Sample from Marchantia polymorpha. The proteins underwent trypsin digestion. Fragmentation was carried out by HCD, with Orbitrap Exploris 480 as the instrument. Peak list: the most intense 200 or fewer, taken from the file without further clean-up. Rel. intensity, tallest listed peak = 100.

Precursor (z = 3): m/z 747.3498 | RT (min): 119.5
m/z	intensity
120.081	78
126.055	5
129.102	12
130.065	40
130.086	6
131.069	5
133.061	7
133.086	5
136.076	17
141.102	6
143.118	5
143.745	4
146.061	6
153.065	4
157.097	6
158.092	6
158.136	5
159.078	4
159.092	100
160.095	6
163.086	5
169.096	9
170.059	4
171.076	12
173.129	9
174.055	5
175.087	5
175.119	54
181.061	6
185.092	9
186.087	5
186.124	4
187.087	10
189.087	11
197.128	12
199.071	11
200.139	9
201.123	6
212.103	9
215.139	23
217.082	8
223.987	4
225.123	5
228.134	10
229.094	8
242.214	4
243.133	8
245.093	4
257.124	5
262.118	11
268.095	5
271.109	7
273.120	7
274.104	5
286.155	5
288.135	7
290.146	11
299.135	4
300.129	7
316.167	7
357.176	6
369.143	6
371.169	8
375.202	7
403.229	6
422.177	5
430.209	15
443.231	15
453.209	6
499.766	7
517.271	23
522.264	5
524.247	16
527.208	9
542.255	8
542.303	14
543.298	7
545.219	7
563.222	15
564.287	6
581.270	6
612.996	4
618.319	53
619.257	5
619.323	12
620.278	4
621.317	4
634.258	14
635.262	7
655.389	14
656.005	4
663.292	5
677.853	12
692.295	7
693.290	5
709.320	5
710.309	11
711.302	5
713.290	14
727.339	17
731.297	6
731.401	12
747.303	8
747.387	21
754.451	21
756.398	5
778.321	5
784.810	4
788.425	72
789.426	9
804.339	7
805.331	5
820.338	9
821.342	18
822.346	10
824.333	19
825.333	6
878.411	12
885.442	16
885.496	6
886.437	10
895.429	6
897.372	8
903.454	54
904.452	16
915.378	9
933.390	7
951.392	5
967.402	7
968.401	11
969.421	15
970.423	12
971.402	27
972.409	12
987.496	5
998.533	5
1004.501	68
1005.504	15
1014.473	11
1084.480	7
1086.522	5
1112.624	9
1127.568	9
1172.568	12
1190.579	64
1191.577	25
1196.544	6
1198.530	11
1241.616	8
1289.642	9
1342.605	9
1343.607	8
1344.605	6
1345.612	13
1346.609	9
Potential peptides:
* ESSTGTWTTVWTDGLTNLDR, 99%
Modifications: none; Formula: C96H146N26O36; Calculated monoisotopic mass: 2239.0393 Da; Mass error: -5.2 ppm; Intensity explained: 43%; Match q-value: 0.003; From protein: Ribulose bisphosphate carboxylase large chain (rbcL, P06292); Position in protein: 60-79; Species: Marchantia polymorpha; Neutral mass: 2239.028 Da; Cleavage: one end was not made by the enzyme
Matched peaks: 158.092 y1-NH3 | 159.078 internal TG | 159.092 W immonium | 160.095 W immonium isotope | 173.129 internal TV-CO | 175.119 y1 | 189.087 a2 | 197.128 internal LT-H2O | 199.071 b2-H2O | 200.139 internal NL-CO | 201.123 internal TV | 215.139 internal LT | 217.082 b2 | 228.134 internal NL | 273.120 y2-NH3 | 274.104 internal TDG | 286.155 internal VW | 288.135 internal TW | 290.146 y2 | 403.229 y3 | 517.271 y4 | 545.219 b6-H2O | 618.319 y5 | 619.323 y5 isotope | 731.297 b7-H2O | 731.401 y6 | 788.425 y7 | 789.426 y7 isotope | 885.442 y8-H2O | 903.454 y8 | 904.452 y8 isotope | 933.390 b9-H2O | 1004.501 y9 | 1005.504 y9 isotope | 1172.568 y10-H2O | 1190.579 y10 | 1191.577 y10 isotope | 1289.642 y11